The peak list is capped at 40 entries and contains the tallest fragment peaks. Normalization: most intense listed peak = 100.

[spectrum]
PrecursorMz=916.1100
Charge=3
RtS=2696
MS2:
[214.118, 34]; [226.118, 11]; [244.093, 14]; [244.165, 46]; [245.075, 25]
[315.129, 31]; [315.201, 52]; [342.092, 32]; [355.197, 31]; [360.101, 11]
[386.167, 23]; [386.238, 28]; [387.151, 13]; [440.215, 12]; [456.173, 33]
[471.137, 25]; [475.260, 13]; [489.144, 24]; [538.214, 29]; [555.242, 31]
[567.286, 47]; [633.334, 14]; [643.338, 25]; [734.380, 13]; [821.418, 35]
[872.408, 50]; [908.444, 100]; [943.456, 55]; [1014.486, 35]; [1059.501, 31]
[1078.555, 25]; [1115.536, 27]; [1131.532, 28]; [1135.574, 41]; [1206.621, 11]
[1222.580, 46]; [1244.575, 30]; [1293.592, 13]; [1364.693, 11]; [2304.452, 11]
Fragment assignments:
475.260,y4
633.334,y6
734.380,y7
821.418,y8
908.444,y9
1078.555,y11
1135.574,y12
1206.621,y13
1364.693,y15
214.118,b2
315.129,internal NEA
355.197,internal PEK
386.167,internal NEAA
456.173,internal PQDD
Top candidate: VNEAAPEKPQDDSGTAGGISSTSASVNR isolated at M+1 (75%); VNEAAPEKPQ(deam)DDSGTAGGISSTSASVNR (15%)
The extra dalton could be deamidation or an isotope peak.
Source protein: E3 ubiquitin-protein ligase UBR4 (UBR4, Q5T4S7) | Protein positions: 3767-3794

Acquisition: The sample comes from Homo sapiens. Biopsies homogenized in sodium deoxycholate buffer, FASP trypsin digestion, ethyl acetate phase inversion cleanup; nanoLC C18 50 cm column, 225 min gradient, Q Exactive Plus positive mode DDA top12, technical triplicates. Conditions of this sample: material: colon mucosa biopsy (sigmoid); clinical group: ulcerative colitis (non-inflamed tissue); method: nanoLC C18, Q Exactive Plus, positive DDA, label-free. Proteolytic enzyme: trypsin. MS/MS fragmentation: HCD.